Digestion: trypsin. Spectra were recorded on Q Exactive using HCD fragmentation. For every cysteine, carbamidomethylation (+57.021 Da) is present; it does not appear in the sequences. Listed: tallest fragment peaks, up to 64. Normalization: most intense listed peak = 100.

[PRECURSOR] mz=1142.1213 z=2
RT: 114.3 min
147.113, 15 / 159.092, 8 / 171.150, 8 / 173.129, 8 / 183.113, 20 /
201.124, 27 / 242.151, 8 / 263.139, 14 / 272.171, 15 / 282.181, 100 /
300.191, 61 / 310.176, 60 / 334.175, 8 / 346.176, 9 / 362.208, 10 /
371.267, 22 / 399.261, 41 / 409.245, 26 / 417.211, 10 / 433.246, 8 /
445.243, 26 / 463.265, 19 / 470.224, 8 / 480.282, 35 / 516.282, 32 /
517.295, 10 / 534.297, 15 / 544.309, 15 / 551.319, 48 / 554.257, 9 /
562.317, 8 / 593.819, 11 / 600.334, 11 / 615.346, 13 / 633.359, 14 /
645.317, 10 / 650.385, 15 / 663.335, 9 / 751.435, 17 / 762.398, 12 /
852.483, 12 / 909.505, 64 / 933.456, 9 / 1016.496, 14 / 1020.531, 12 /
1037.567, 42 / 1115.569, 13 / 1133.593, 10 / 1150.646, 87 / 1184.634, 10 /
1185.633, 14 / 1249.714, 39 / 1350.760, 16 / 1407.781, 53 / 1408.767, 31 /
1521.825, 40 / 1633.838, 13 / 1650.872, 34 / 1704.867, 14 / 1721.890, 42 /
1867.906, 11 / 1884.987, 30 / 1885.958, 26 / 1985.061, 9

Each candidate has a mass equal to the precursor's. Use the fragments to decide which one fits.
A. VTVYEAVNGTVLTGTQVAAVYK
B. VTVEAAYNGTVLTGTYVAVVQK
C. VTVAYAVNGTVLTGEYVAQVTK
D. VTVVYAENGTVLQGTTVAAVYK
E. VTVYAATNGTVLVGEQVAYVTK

Final answer: D, VTVVYAENGTVLQGTTVAAVYK. Matched b and y ions by option: 19 for A, 3 for B, 5 for C, 27 for D and 4 for E.

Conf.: 99%
Peaks accounted for: b3-H2O 282.181, y11 1150.646, y9 909.505, b3 300.191, y2 310.176, y14 1407.781, y5 551.319, y17 1721.890, y10 1037.567, b4 399.261, y15 1521.825, y12 1249.714, y4 480.282, y16 1650.872, y18 1884.987, b2 201.124, y3 409.245, a4 371.267, b2-H2O 183.113, y7 751.435, y13 1350.760, y5-NH3 534.297, y1 147.113, y6 650.385, b5-H2O 544.309, b10-H2O 1016.496, b6 633.359, y17-NH3 1704.867, int. VY 263.139, b11-H2O 1115.569, b6-H2O 615.346, b16 1633.838, y10-NH3 1020.531, b7 762.398, y8 852.483, int. VVY 362.208, b11 1133.593, b9 933.456, int. VVYA 433.246, a2 173.129, int. VYA 334.175, int. LQ 242.151, b5 562.317